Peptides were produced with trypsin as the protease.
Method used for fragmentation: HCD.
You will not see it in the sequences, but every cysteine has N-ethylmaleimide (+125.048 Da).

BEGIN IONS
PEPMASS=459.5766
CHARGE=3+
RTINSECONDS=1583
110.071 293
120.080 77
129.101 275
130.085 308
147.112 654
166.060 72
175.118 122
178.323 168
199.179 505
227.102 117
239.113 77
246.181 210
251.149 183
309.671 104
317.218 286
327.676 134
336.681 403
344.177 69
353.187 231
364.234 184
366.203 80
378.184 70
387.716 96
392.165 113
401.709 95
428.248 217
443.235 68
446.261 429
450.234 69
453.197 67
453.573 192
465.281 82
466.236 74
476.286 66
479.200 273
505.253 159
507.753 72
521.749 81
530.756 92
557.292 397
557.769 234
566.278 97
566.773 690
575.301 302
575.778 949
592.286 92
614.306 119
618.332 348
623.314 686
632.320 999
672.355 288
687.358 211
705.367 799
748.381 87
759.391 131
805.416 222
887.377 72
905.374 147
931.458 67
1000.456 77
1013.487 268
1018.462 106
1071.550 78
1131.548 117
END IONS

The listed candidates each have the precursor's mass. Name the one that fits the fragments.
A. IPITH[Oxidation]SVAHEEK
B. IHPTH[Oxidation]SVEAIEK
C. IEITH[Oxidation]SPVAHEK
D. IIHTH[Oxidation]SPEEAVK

D; IIHTH[Oxidation]SPEEAVK. Compare the matched b and y ions: 2 for A, 3 for B, 2 for C and 23 for D.

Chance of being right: 0.90
Fragment assignments:
- 147.112: y1
- 246.181: y2
- 317.218: y3
- 446.261: y4
- 575.301: y5
- 672.355: y6
- 336.681: y6++
- 759.391: y7
- 1013.487: y9
- 575.778: y10++
- 632.320: y11++
- 364.234: b3
- 465.281: b4
- 618.332: b5
- 309.671: b5++
- 705.367: b6
- 353.187: b6++
- 401.709: b7++
- 931.458: b8
- 466.236: b8++
- 530.756: b9++
- 1131.548: b10
- 566.278: b10++
- 129.101: y1-H2O
- 130.085: y1-NH3
- 428.248: y4-H2O
- 557.292: y5-H2O
- 327.676: y6-H2O++
- 566.773: y10-H2O++
- 623.314: y11-H2O++
- 687.358: b6-H2O
- 344.177: b6-H2O++
- 521.749: b9-H2O++
- 199.179: a2
- 453.573: precursor-H2O+++
- 227.102: int. PE
- 239.113: int. HT
- 251.149: int. IH
- 392.165: int. HTH[Oxidation]
- 479.200: int. HTH[Oxidation]S
- 505.253: int. IHTH[Oxidation]
- 110.071: H immonium